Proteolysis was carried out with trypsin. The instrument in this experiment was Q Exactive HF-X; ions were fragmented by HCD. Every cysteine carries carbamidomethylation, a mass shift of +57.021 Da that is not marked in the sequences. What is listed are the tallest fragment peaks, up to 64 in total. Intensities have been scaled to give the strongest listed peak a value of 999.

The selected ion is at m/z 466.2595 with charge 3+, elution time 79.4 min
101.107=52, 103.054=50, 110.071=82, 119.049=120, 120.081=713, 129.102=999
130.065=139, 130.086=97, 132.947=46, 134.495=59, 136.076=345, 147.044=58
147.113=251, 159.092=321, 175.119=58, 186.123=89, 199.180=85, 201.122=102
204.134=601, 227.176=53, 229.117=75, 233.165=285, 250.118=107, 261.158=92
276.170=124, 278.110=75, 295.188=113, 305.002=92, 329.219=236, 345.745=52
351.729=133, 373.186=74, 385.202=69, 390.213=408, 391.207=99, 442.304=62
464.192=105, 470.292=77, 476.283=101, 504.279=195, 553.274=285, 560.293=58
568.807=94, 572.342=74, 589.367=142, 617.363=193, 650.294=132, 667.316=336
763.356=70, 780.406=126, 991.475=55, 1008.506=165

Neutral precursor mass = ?
(m/z − 1.00728) × 3 = 1395.757 Da.

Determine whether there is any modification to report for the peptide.
No reportable modification.

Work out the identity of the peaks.
Imm-K at 101.107; Imm-F at 120.081; y1-H2O at 129.102; y1-NH3 at 130.086; Imm-Y at 136.076; y1 at 147.113; Imm-W at 159.092; b3-H2O++ at 186.123; int. IL-CO at 199.180; int. DI-CO at 201.122; y2 at 204.134; int. IL at 227.176; int. DI at 229.117; a2 at 233.165; int. NY-CO at 250.118; b2 at 261.158; int. FK at 276.170; int. NY at 278.110; y3-NH3 at 373.186; y3 at 390.213; int. NYW at 464.192; int. KDIL at 470.292; a4 at 476.283; b4 at 504.279; y4 at 553.274; y9-NH3++ at 560.293; y9++ at 568.807; a5 at 589.367; b5 at 617.363; y5-NH3 at 650.294; y5 at 667.316; y6 at 780.406; y8-NH3 at 991.475; y8 at 1008.506

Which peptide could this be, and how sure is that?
{"LFKDILNYWGK": 0.99}

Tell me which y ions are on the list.
y1, y2, y3, y4, y5, y6, y8 and y9.

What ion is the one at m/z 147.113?
Ion: y1. m/z: 147.113. Corresponds to the last residue (K), charge 1+.